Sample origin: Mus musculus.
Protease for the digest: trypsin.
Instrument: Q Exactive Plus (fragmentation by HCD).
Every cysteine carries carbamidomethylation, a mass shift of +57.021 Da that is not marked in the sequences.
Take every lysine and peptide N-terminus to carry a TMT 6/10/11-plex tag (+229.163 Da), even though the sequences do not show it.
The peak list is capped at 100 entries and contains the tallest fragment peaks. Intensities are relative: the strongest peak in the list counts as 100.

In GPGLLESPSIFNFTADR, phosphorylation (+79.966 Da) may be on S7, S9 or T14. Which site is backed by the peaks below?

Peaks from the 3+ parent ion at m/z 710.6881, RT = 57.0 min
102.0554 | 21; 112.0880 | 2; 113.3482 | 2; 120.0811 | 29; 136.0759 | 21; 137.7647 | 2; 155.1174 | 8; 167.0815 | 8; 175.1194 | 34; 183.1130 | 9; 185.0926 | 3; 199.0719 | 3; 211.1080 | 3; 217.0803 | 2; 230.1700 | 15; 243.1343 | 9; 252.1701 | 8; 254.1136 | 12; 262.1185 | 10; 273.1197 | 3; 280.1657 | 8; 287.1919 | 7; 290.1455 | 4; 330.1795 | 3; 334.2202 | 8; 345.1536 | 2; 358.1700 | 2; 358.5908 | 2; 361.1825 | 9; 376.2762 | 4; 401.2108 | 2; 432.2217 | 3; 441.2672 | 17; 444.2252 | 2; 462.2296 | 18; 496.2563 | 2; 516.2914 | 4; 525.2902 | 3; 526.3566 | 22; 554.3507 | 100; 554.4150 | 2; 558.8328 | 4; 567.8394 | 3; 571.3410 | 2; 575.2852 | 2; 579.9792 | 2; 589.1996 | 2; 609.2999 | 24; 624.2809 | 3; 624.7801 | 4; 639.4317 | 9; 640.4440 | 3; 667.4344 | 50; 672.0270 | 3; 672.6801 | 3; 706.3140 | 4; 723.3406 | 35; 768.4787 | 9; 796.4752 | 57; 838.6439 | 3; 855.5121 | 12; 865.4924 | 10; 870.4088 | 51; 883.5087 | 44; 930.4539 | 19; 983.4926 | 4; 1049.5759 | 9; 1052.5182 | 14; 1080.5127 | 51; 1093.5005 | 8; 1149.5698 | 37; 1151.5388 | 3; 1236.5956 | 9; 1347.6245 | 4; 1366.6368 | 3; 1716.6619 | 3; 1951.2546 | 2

What is seen for y_10++ at 624.2809 and b_7+ at 883.5087 fits S9 and does not fit S7. The observation of y_5+ at 609.2999, y_6+ at 723.3406 and y_7+ at 870.4088 is consistent with S9 and inconsistent with T14. S9 carries the modification: GPGLLESPS(ph)IFNFTADR.

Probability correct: 99%
Fragment assignments:
immonium E: 102.0554
immonium R-NH3: 112.0880
immonium F: 120.0811
SP-H2O internal: 167.0815
y_1+: 175.1194
SP internal: 185.0926
ES-H2O internal: 199.0719
ES internal: 217.0803
cleaved tag: 230.1700
LE internal: 243.1343
FN internal: 262.1185
y_2-NH3+: 273.1197
b_1+: 287.1919
y_2+: 290.1455
y_3+: 361.1825
b_3+: 441.2672
y_4-H2O+: 444.2252
y_4+: 462.2296
a_4+: 526.3566
b_4+: 554.3507
y_10-H3PO4++: 575.2852
y_5+: 609.2999
y_10++: 624.2809
y_10++ 13C: 624.7801
b_5+: 667.4344
y_6-NH3+: 706.3140
y_6+: 723.3406
a_6+: 768.4787
b_6+: 796.4752
a_7+: 855.5121
b_7-H2O+: 865.4924
y_7+: 870.4088
b_7+: 883.5087
y_8+: 983.4926
b_9-H3PO4+: 1049.5759
y_9-H3PO4+: 1052.5182
y_10-H3PO4+: 1149.5698
y_11-H3PO4+: 1236.5956